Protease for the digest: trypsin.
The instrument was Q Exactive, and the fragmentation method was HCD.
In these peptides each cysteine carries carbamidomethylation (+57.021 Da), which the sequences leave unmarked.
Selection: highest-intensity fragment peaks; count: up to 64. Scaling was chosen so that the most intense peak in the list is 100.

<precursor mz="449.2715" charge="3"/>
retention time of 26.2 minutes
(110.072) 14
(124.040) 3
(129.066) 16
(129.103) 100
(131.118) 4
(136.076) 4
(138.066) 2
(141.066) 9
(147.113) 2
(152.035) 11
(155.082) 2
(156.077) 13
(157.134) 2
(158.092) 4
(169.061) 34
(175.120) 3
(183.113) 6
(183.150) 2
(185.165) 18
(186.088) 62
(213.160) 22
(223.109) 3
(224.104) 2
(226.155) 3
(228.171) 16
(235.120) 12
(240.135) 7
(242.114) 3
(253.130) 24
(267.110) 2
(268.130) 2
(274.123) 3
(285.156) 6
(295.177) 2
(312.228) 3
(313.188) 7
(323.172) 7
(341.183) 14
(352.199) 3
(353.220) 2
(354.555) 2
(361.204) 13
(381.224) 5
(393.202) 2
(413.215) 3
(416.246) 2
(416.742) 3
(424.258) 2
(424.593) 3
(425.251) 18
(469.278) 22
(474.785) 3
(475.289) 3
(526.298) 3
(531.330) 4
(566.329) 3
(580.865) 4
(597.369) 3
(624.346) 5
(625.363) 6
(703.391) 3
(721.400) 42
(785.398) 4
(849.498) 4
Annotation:
156.077,y1 +H
253.130,y2 +P
381.224,y3 +K
624.346,y6 +GSV
721.400,y7 +P
361.204,y7^2
849.498,y8 +K
425.251,y8^2
474.785,y9^2 +V
531.330,y10^2 +L
354.555,y10^3
580.865,y11^2 +V
186.088,b2 +GQ
285.156,b3 +V
138.066,y1-H2O
235.120,y2-H2O
703.391,y7-H2O
352.199,y7-H2O^2
416.246,y8-H2O^2
416.742,y8-NH3^2
169.061,b2-NH3
268.130,b3-NH3
353.220,b7-NH3^2
158.092,a2
155.082,int(PG)
185.165,int(VL-CO)
213.160,int(VL)
224.104,int(PGS-H2O)
226.155,int(KP)
228.171,int(VK)
242.114,int(PGS)
312.228,int(VLV)
341.183,int(PGSV)
469.278,int(PGSVK)
566.329,int(PGSVKP)
110.072,imm H
475.289,y9^2 isotope
Possible peptides:
1. GQVLVKPGSVKPH (confidence 99%)
Formula: C61H104N18O16 | Calculated mass: 1344.7878 Da | Precursor mass error: +3.6 ppm | Matched intensity: 65% | Measured neutral mass: 1344.793 Da